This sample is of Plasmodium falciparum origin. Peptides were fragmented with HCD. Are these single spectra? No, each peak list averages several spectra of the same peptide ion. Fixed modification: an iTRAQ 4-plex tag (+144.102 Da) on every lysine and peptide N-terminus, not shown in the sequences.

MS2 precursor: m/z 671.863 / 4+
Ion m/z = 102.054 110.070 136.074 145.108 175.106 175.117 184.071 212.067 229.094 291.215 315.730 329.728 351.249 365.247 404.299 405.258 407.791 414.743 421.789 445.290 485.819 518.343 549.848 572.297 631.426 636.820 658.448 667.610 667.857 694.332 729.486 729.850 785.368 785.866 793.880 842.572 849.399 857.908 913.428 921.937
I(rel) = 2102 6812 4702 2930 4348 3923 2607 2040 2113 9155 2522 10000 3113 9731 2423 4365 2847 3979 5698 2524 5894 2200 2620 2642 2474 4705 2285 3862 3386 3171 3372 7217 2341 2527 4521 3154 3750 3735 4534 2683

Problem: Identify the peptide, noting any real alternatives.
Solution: KIQALQQQADEAEDRAQGLQR [0.99]

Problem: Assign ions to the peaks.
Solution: imm E at 102.054, intact tag at 145.108, y1 at 175.117, b3^2+ at 329.728, b4^2+ at 365.247, y7^2+ at 414.743, b5^2+ at 421.789, b6^2+ at 485.819, b7^2+ at 549.848, y10^2+ at 572.297, y11^2+ at 636.820, b3 at 658.448, parent-17^4+ at 667.610, parent-17^4+ 13C at 667.857, y12^2+ at 694.332, b4 at 729.486, y13^2+ at 729.850, y14-17^2+ at 785.368, y14-17^2+ 13C at 785.866, y14^2+ at 793.880, b5 at 842.572, y15-17^2+ at 849.399, y15^2+ at 857.908, y16-17^2+ at 913.428, y16^2+ at 921.937

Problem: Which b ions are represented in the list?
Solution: b3, b4, b5, b6 and b7.

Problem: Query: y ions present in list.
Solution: y1, y7, y10, y11, y12, y13, y14, y15 and y16.

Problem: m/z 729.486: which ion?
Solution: At m/z 729.486 the ion is b4, which denotes the first 4 residues (KIQA), charge 1+.